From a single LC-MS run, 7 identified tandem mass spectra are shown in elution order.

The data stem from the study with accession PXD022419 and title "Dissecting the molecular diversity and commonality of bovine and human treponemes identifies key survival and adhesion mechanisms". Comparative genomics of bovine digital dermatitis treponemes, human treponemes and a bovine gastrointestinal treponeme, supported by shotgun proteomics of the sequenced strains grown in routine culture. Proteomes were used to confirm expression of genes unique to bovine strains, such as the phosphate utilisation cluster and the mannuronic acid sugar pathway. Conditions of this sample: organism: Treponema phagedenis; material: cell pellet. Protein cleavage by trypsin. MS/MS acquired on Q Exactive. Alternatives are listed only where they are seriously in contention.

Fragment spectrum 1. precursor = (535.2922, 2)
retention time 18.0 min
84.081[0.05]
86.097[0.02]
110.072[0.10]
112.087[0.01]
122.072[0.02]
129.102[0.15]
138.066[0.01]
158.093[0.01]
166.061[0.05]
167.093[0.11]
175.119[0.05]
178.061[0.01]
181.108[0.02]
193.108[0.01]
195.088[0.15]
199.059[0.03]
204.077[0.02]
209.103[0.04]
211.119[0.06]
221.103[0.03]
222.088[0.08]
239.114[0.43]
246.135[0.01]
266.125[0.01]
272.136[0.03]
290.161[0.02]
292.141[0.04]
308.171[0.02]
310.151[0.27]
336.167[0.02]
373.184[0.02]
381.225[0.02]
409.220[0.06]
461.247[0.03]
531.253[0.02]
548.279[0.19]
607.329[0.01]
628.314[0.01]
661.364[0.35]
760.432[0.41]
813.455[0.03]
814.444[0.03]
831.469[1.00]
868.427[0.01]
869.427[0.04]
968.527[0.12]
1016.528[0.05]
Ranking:
- THAVISATNR, 0.99
Bond coverage: 7 of 9
Observed mass: 1068.570 Da
Annotation:
86.10: Imm-L/I
110.07: Imm-H
112.09: Imm-R-NH3
158.09: y1-NH3
175.12: y1
181.11: int. HA-CO
209.10: int. HA
211.12: a2
221.10: b2-H2O
239.11: b2
272.14: y2-NH3
292.14: b3-H2O
308.17: int. HAV
310.15: b3
373.18: y3-NH3
381.23: a4
409.22: b4
461.25: y4
531.25: y5-NH3
548.28: y5
661.36: y6
760.43: y7
813.46: y8-H2O
814.44: y8-NH3
831.47: y8
968.53: y9

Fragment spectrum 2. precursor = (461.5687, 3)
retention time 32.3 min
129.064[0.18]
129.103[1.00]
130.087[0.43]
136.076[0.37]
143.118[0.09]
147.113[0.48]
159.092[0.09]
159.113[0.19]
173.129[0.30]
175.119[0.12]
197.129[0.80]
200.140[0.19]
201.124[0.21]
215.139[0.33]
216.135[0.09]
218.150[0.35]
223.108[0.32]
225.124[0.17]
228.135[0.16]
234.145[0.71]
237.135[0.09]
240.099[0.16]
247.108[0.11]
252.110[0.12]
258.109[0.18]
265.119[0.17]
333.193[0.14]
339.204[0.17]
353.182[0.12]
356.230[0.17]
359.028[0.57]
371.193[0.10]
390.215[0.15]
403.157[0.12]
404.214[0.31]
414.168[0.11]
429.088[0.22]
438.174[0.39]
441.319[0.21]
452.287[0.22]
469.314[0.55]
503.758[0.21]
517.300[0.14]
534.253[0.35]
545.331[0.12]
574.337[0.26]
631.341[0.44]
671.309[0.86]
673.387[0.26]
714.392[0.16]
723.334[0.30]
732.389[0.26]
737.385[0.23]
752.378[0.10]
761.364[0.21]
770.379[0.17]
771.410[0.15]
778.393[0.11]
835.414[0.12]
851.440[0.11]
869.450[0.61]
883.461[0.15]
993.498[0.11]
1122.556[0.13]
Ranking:
- ELEQLVHNADSK, 0.98
Bond coverage: 6 of 11
Observed mass: 1381.684 Da
Annotation:
129.10: y1-H2O
130.09: y1-NH3
147.11: y1
215.14: a2
216.14: y2-H2O
225.12: b2-H2O
234.15: y2
353.18: int. LEQ-H2O
371.19: int. LEQ
438.17: int. HNAD
534.25: y5
671.31: y6
770.38: y7
883.46: y8
1122.56: y10-H2O
Apparently also in the isolation window: KLNIAADIHHTNIGEAK (4+), giving y2 218.15, b3 356.23, y4 404.21, b4 469.31, y5 517.30, y6 631.34, y7 732.39, y8 869.45

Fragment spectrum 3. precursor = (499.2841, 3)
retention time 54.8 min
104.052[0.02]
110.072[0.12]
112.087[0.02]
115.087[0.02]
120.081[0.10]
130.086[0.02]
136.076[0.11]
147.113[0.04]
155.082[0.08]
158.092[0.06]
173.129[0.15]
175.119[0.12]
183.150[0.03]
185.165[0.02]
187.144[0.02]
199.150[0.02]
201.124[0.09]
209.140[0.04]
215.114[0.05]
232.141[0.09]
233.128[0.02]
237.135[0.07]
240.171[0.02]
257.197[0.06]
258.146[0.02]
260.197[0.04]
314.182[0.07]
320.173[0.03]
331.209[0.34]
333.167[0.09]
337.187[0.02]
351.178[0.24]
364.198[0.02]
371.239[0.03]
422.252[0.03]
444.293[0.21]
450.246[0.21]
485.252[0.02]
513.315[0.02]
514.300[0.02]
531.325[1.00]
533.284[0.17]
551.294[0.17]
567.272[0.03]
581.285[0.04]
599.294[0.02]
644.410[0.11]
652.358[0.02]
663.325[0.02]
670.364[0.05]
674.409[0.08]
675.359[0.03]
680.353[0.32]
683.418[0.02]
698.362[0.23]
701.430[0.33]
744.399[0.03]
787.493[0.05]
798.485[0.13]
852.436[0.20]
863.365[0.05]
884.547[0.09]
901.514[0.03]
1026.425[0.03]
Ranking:
- NVHVTFPGISIVGR, 0.99
Bond coverage: 11 of 13
Observed mass: 1494.830 Da
Annotation:
110.07: Imm-H
112.09: Imm-R-NH3
120.08: Imm-F
155.08: int. PG
158.09: y1-NH3
173.13: int. VT-CO
175.12: y1
201.12: int. VT
209.14: int. VH-CO
215.11: y2-NH3
232.14: y2
237.14: int. VH
258.15: int. GIS
314.18: y3-NH3
331.21: y3
333.17: b3-H2O
351.18: b3
422.25: a4
444.29: y4
450.25: b4
485.25: int. HVTF
513.32: y5-H2O
514.30: y5-NH3
531.33: y5
533.28: b5-H2O
551.29: b5
644.41: y6
652.36: b13-H2O++
670.36: a6
680.35: b6-H2O
683.42: y7-H2O
698.36: b6
701.43: y7
798.49: y8
852.44: b8

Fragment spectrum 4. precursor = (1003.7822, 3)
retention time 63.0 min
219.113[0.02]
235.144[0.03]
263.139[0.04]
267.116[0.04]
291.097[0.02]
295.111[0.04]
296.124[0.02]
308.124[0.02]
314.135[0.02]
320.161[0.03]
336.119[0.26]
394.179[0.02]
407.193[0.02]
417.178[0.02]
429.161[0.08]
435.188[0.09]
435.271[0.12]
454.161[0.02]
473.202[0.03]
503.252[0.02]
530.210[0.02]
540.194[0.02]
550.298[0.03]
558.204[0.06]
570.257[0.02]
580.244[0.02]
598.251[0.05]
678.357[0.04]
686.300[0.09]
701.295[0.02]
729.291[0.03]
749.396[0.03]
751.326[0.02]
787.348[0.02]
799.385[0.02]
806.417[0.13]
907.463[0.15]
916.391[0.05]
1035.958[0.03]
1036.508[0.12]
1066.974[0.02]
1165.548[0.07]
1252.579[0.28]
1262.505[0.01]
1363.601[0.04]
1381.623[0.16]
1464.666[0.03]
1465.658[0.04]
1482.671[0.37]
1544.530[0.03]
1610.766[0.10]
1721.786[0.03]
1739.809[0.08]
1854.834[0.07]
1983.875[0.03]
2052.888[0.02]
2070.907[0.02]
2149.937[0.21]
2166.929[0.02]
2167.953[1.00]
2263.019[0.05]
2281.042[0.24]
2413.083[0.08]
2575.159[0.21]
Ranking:
- DGYVYMLPSEDEKTESEETGAQDFLR, 0.99
Bond coverage: 21 of 25
Observed mass: 3008.325 Da
Annotation:
235.14: int. YV-CO
263.14: int. YV
267.12: int. YM-CO
295.11: int. YM
296.12: int. PSE-H2O
308.12: a3
314.14: int. PSE
320.16: int. GYV
336.12: b3
394.18: int. VYM
407.19: a4
417.18: b4-H2O
429.16: int. PSED
435.19: b4
435.27: y3
550.30: y4
558.20: int. PSEDE
570.26: a5
580.24: b5-H2O
598.25: b5
678.36: y5
686.30: int. PSEDEK
701.30: a6
729.29: b6
749.40: y6
806.42: y7
907.46: y8
1035.96: y18++
1036.51: y9
1165.55: y10
1252.58: y11
1363.60: y12-H2O
1381.62: y12
1464.67: y13-H2O
1465.66: y13-H2O M+1
1482.67: y13
1610.77: y14
1721.79: y15-H2O
1739.81: y15
1854.83: y16
1983.88: y17
2052.89: y18-H2O
2070.91: y18
2149.94: y19-H2O
2167.95: y19
2263.02: y20-H2O
2281.04: y20
2575.16: y22

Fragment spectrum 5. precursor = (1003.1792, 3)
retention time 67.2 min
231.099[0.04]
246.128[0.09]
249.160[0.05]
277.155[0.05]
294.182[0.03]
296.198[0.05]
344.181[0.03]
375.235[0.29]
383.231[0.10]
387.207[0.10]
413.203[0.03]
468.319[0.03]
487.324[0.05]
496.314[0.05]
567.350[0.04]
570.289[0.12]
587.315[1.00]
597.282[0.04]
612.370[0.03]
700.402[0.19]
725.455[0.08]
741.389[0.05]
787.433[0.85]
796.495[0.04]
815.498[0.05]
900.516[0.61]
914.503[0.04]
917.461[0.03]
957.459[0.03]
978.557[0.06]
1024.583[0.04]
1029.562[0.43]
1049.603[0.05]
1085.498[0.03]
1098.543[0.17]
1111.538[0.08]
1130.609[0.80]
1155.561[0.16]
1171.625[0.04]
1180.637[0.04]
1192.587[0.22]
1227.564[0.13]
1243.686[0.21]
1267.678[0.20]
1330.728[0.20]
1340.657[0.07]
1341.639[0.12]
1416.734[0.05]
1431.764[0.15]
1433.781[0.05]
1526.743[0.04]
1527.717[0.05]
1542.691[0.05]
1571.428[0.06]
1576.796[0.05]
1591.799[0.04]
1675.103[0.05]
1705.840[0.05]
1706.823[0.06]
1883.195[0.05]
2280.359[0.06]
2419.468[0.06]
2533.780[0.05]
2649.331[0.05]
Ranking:
- TKPITAIAGNGFMNC(+57.02)TSLTEISIPDSIR, 0.99
Bond coverage: 16 of 27
Observed mass: 3006.516 Da
Annotation:
231.10: int. TE
344.18: int. LTE
375.24: y3
383.23: int. PITA
413.20: int. SIPD
496.31: int. PITAI
567.35: int. PITAIA
570.29: y5-NH3
587.32: y5
612.37: b6
700.40: y6
725.46: b7
787.43: y7
796.50: b8
900.52: y8
1024.58: b11
1029.56: y9
1130.61: y10
1243.69: y11
1330.73: y12
1416.73: b14
1431.76: y13
1591.80: y14
1705.84: y15
Apparently also in the isolation window: IYYSNVSMAYTNIGIGLK (2+), giving b2 277.16, y5 487.32, y8 815.50, y9 978.56, y10 1049.60, y11 1180.64, y12 1267.68

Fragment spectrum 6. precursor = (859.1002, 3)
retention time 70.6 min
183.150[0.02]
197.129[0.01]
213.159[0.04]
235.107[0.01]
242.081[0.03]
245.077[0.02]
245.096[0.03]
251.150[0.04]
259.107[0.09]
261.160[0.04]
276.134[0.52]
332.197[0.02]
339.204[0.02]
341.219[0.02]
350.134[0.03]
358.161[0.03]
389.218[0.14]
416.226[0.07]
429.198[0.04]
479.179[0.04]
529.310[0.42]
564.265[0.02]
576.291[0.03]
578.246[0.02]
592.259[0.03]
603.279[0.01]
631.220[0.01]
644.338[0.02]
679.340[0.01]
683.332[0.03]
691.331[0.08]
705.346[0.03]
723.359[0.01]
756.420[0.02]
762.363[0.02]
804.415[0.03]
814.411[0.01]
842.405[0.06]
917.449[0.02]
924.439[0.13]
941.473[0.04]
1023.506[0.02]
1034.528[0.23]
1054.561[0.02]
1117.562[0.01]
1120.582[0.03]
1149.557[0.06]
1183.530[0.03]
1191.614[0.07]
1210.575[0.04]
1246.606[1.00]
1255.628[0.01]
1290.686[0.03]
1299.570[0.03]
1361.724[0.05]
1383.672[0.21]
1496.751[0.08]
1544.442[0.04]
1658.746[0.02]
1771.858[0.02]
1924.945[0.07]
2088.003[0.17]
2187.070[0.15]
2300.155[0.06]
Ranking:
- FQIVYADEILHPDSGFVDLPSGR, 0.99
Bond coverage: 12 of 22
Observed mass: 2574.279 Da
Annotation:
213.16: int. IV
235.11: int. YA
245.08: int. DE
251.15: int. LH
259.11: b2-NH3
276.13: b2
341.22: int. QIV
350.13: int. YAD
358.16: int. DEI
389.22: b3
416.23: y4
429.20: int. ADEI
479.18: int. YADE
529.31: y5
603.28: int. PDSGFV
644.34: y6
683.33: y13-H2O++
1034.53: y10
1149.56: y11
1246.61: y12
1383.67: y13
1496.75: y14
1924.95: y18
2088.00: y19
2187.07: y20
2300.16: y21

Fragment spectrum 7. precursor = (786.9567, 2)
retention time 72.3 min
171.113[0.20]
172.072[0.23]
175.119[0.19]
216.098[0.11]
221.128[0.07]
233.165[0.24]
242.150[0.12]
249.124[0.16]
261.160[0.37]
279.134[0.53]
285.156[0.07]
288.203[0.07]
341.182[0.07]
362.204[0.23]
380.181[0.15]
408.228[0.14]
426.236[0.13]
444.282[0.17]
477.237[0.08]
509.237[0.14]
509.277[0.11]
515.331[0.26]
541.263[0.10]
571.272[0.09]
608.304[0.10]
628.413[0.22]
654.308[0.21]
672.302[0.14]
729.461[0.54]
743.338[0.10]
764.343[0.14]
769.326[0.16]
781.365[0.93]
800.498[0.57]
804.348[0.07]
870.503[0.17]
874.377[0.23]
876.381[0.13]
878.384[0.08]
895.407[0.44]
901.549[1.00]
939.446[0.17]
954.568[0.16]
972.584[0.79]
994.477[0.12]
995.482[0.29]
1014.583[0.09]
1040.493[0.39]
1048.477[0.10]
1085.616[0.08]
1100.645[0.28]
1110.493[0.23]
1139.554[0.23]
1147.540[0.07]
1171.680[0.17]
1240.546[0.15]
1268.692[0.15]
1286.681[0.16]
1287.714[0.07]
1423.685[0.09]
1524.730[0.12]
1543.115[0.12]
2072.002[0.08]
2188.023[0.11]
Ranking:
- IFTDLLNAGALPSLK, 0.90
Bond coverage: 6 of 14
Observed mass: 1571.899 Da
Annotation:
233.17: a2
261.16: b2
362.20: b3
444.28: y4
477.24: b4
628.41: y6
870.50: y9
Apparently also in the isolation window: GIDGTELFTHFVTGIDYESQK (3+), giving b2 171.11, y5 654.31, y8 939.45, y9 1040.49, y10 1139.55, y12 1423.69, y13 1524.73, y18 2072.00